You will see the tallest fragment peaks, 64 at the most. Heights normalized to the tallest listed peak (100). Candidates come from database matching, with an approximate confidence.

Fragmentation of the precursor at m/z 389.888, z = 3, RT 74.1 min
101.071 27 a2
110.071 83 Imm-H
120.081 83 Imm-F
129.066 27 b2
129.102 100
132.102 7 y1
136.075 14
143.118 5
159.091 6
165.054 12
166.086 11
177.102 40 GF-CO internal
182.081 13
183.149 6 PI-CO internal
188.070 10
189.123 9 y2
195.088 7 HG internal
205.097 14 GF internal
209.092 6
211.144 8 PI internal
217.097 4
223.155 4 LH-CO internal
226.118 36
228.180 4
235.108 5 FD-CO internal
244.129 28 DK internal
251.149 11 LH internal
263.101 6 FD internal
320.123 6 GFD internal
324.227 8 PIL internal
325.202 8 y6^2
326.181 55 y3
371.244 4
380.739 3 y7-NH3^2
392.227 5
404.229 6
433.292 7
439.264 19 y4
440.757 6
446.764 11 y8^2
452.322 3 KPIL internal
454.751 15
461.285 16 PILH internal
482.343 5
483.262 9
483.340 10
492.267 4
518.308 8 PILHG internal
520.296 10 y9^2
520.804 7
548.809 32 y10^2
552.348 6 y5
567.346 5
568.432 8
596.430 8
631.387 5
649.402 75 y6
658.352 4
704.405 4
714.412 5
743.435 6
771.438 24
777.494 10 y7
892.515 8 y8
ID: AGFDKPILHGL
Match probability: 0.99
Modified residues: none | Share of listed intensity explained: 64% | Cleavages seen: 10 of 10 | Protein: Peroxisomal multifunctional enzyme type 2 (HSD17B4, P51659) | Species: Homo sapiens | Precursor neutral mass: 1166.642 Da | Order not fixed by the main ion series: none

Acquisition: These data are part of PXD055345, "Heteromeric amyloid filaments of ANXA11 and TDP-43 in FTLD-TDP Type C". Taxonomy: Homo sapiens. Recorded for this sample: material: prefrontal cortex, sarkosyl-insoluble filament extract; clinical group: FTLD-TDP type C; extract: sarkosyl-insoluble, chymotrypsin digest; fraction: 1. Proteins were subjected to digestion with chymotrypsin. Fragment spectra were generated by HCD and measured on Q Exactive Plus.